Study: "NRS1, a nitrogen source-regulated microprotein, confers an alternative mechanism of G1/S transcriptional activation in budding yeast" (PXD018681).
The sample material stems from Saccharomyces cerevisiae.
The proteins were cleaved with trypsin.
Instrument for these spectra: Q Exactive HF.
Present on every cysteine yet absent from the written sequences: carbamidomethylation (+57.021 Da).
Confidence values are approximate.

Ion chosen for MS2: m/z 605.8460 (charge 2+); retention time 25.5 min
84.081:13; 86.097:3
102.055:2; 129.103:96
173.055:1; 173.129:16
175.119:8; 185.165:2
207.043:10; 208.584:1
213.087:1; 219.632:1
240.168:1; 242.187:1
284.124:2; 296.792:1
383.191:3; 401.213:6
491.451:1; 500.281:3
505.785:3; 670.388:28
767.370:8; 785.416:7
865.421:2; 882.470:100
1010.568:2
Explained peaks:
y8: 882.470
y6: 670.388
a2: 173.129
K-NH3 immonium: 84.081
y1: 175.119
y7: 785.416
y3: 401.213
y4: 500.281
internal PDAV: 383.191
y9^2+: 505.785
L/I immonium: 86.097
y9: 1010.568
internal PDA: 284.124
E immonium: 102.055
internal PD: 213.087
internal IK: 242.187
Possible identities:
1. SIKPDAVVPER (confidence 0.99)
Mods: none | Molecular formula: C53H91N15O17 | Error: +4.7 ppm | Share of listed intensity explained: 61% | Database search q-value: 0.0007 | Source protein: F-actin capping regulator BSP1 (BSP1, Q06604) | Location: 225-235 | Protein's organism: Saccharomyces cerevisiae | Stretches of unproven order: S1-I2, A6-V7, P9-E10